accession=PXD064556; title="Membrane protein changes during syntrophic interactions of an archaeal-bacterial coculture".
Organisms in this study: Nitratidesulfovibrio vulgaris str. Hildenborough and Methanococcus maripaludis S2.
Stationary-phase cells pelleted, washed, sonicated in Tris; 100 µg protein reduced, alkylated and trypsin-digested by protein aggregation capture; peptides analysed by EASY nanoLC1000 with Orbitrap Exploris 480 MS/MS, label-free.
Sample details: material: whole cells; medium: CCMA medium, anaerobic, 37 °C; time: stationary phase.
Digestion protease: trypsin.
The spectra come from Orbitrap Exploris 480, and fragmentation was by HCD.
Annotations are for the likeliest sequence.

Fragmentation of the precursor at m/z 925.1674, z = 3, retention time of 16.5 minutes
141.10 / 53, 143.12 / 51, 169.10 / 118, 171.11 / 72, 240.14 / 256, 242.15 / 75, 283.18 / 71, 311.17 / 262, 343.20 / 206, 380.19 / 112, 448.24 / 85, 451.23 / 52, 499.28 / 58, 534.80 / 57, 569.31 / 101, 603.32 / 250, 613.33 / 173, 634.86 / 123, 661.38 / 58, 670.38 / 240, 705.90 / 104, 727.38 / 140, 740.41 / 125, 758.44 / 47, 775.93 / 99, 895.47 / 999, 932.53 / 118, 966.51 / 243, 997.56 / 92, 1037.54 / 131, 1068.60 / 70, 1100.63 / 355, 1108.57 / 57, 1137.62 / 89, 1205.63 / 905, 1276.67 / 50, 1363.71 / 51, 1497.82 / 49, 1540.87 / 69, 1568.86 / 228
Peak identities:
ion	m/z
y7	613.33
y9 +GG	727.38
y11 +PA	895.47
y11 2+	448.24
y12 +A	966.51
y13 +A	1037.54
y14 +A	1108.57
y15 +P	1205.63
y15 2+	603.32
y16 +A	1276.67
y17 +S	1363.71
b2 +AV	171.11
b3 +A	242.15
b4 +T	343.20
b10	932.53
b12 +PA	1100.63
b14 2+ +PA	634.86
b15 2+ +A	670.38
b16 2+ +A	705.90
b17 +S	1497.82
b18 +A	1568.86
b15-H2O 2+	661.38
b17-H2O 2+	740.41
b18-H2O 2+	775.93
a2	143.12
a18	1540.87
int(PA-CO)	141.10
int(PA)	169.10
int(PAA)	240.14
int(AAPA)	311.17
int(PAGGP)	380.19
Sequence: AVATPPRPAAPAPAAASAPAAAPAGGPPAGGSK
Confidence in the match: firm
Other contenders: none found
PTMs: none; Chemical formula: C122H197N37O37; Error: +4.8 ppm; Share of listed intensity explained: 90%; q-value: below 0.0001; Organism: Nitratidesulfovibrio vulgaris; Measured neutral mass: 2772.480 Da; Residues the ladder does not order: A1-V2, P5-A10, P11-A12, P13-A14, P23-A24, P27-K33